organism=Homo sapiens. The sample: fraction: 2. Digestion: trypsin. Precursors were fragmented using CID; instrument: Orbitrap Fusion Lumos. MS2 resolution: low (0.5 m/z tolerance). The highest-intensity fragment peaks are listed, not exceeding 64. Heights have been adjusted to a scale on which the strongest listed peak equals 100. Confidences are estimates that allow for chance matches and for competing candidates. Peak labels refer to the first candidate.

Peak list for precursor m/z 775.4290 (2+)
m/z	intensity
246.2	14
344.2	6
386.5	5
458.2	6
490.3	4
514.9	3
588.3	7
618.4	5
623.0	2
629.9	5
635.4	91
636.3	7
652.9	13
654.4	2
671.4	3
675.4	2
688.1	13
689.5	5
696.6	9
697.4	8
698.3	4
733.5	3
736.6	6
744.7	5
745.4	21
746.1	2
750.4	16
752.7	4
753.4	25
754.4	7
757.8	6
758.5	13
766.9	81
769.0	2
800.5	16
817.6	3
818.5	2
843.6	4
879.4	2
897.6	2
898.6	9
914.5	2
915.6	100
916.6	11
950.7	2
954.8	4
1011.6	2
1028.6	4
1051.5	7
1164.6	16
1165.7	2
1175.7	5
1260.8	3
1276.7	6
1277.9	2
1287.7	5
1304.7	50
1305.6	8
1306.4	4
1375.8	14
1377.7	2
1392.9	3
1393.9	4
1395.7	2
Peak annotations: y(2) = 246.2; y(5)-17 = 618.4; y(5) = 635.4; y(5) isotope = 636.3; b(9)^2 = 652.9; b(4)-17 = 654.4; b(4) = 671.4; y(6)-17 = 733.5; y(6) = 750.4; parent-18^2 = 766.9; b(5) = 800.5; y(7) = 879.4; b(6)-18 = 897.6; b(6)-17 = 898.6; b(6) = 915.6; b(6) isotope = 916.6; b(7)-17 = 1011.6; b(7) = 1028.6; y(9) = 1051.5; y(10) = 1164.6; y(10) isotope = 1165.7; b(8) = 1175.7; a(9) = 1276.7; b(9)-17 = 1287.7; b(9) = 1304.7; b(9) isotope = 1305.6; b(10) = 1375.8
Candidate peptides: {"[+229.1629]-RLTAEDLFEAR": "99%"}
Chemical formula: C65[13C]4H113N18[15N]O21; Theoretical neutral mass: 1548.8463 Da; Explained intensity: 70%; Backbone bonds with an ion: 9 of 10; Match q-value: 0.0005; Protein's organism: Homo sapiens; Precursor neutral mass: 1548.843 Da; Residues the ladder does not order: T3-A4